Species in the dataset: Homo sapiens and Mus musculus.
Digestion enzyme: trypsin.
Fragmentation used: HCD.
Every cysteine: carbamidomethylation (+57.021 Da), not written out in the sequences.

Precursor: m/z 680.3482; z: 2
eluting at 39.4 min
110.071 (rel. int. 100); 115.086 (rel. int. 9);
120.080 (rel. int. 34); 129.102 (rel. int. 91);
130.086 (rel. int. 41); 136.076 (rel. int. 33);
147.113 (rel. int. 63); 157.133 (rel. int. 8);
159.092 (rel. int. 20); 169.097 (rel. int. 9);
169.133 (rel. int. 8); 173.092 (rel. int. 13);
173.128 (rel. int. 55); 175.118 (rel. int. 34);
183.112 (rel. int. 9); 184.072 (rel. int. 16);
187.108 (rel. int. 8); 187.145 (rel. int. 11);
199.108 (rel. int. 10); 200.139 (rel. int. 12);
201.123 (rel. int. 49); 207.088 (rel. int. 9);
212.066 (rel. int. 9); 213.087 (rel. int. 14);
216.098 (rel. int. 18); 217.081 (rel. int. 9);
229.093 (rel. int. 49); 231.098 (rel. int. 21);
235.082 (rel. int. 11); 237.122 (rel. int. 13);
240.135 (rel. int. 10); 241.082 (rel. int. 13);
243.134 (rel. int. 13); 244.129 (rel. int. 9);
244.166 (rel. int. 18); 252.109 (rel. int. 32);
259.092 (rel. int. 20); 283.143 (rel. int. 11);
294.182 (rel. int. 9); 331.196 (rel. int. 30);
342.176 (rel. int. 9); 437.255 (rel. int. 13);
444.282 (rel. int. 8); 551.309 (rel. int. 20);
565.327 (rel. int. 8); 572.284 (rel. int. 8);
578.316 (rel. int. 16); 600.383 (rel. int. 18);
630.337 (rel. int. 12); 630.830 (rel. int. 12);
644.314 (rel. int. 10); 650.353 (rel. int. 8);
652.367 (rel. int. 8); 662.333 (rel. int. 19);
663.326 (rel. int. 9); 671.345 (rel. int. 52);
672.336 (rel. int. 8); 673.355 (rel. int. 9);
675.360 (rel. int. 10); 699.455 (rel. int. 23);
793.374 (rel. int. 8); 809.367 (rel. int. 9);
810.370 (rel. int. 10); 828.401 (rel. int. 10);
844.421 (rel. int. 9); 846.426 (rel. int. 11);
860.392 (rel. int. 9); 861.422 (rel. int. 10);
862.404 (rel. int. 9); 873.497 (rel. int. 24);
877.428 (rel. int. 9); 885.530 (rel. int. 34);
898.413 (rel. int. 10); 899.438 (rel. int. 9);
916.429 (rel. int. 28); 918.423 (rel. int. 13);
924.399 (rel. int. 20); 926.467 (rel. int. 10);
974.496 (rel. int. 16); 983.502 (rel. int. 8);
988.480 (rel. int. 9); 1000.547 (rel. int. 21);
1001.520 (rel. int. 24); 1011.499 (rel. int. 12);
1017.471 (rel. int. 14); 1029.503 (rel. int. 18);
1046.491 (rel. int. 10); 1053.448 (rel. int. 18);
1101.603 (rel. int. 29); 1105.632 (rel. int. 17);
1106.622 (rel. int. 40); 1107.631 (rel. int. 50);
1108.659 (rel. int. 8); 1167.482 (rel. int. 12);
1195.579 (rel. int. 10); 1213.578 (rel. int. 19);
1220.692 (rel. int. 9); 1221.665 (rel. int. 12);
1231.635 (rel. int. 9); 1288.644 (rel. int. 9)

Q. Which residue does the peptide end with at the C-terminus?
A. Lysine, written K.

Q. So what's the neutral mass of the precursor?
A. 1358.682 Da, from (m/z − 1.00728) × 2.

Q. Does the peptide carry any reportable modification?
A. No.

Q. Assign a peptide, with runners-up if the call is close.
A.
  EETDWVRLPSK (prob. 99%)

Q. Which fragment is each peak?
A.
y1: 147.113
y3: 331.196
y4: 444.282
y5: 600.383
y6: 699.455
y7: 885.530
y8: 1000.547
y9: 1101.603
y9^2: 551.309
b2: 259.092
b7: 916.429
b8: 1029.503
b10: 1213.578
y1-18: 129.102
y1-17: 130.086
b2-18: 241.082
b7-18: 898.413
b8-18: 1011.499
b10-18: 1195.579
a2: 231.098
parent-18^2: 671.345
immonium W: 159.092

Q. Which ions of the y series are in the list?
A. y1, y3, y4, y5, y6, y7, y8 and y9.